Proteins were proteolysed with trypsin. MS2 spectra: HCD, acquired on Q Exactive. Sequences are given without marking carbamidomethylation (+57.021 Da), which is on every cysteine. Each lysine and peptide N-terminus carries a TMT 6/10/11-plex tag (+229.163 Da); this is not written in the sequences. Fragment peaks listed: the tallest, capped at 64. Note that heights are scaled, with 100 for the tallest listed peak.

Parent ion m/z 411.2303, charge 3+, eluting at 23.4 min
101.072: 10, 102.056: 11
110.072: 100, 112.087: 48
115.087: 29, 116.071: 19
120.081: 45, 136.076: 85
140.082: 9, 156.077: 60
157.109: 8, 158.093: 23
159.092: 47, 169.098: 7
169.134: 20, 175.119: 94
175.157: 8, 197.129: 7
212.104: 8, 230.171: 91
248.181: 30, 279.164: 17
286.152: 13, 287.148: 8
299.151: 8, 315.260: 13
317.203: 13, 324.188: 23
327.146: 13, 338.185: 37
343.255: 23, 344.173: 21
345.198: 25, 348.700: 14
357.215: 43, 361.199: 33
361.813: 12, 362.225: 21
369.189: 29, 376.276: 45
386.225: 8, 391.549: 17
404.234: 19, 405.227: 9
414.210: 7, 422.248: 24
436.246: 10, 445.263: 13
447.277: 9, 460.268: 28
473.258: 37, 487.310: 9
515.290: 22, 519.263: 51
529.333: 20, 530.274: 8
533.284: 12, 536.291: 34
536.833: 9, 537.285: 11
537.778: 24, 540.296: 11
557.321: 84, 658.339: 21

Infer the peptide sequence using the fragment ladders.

Charge 3+ and m/z 411.2303 put the neutral mass of the precursor at 1230.669 Da.

Reading the y ions from the C-terminus, with water plus a proton (19.018) as the start:
y1 175.119: +156.101 = R
y2 361.199: +186.080 = W
y3 460.268: +99.069 = V
y4 557.321: +97.053 = P
Delta (MH+ - last y): 674.36 = a stretch of undetermined residues

b ladder, read from the N-terminal end, beginning with a proton (1.007):
b1 317.203: +316.196 = S with the terminal +229.16
b2 404.234: +87.031 = S
b3 519.263: +115.029 = D

From b 519.263, y 557.321 and the neutral mass: 156.10 = R

Matched peptide: SSDRPVWR. Calculated mass: 1230.667 Da.

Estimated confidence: 0.99
Assignments: {"175.119": "y1", "230.171": "intact tag", "557.321": "y4", "519.263": "b3", "112.087": "Imm-R-NH3", "159.092": "Imm-W", "357.215": "y5++", "338.185": "b4++", "361.199": "y2", "369.189": "internal DRP", "460.268": "y3", "158.093": "y1-NH3", "344.173": "y2-NH3", "658.339": "b4-NH3", "404.234": "b2", "279.164": "y4++", "348.700": "y5-NH3++", "317.203": "b1", "540.296": "y4-NH3", "436.246": "b6++", "405.227": "precursor-H2O+++", "157.109": "y1-H2O", "386.225": "b2-H2O"}